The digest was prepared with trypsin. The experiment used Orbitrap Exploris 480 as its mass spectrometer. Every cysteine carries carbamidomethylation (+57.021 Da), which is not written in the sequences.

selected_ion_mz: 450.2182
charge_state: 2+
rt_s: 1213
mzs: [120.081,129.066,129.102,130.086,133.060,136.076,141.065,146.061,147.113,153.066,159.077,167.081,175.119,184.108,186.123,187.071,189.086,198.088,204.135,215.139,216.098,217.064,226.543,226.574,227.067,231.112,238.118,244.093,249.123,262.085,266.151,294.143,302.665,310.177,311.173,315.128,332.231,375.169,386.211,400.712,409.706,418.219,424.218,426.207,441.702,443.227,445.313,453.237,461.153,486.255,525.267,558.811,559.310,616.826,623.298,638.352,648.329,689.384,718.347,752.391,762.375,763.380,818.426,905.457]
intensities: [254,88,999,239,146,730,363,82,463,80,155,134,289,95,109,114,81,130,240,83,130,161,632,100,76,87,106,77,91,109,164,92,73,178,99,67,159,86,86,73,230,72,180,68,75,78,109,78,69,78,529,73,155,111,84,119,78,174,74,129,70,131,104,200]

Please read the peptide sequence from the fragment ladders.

The precursor, m/z 450.2182 with charge state 2+, has neutral mass 898.422 Da.

y series from the C-terminal end, starting value H2O + H+ (19.018):
y1 147.113: +128.095 = K
y2 310.177: +163.064 = Y
y3 424.218: +114.041 = N
y4 525.267: +101.049 = T
y5 638.352: +113.085 = L/I
y6 752.391: +114.039 = N
The last y ion falls 147.04 short of MH+, which corresponds to M(+15.99)

b ions read from the N-terminal end; the starting point is a proton (1.007):
b2 262.085: +261.078 = possibly C(+57.02) + T, or M(+15.99) + N
b3 375.169: +113.084 = L/I

The matched peptide is M(+15.99)NLTNYK, calculated mass 898.422 Da. The mass differences alone cannot distinguish L from I.

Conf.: 0.99
Peak annotations: 147.113 (y1) | 310.177 (y2) | 424.218 (y3) | 525.267 (y4) | 638.352 (y5) | 752.391 (y6) | 262.085 (b2) | 375.169 (b3) | 129.102 (y1-18) | 130.086 (y1-17) | 198.088 (b2-64) | 311.173 (b3-64) | 418.219 (precursor-64^2) | 441.702 (precursor-17^2) | 443.227 (internal NLTN) | 136.076 (Imm-Y)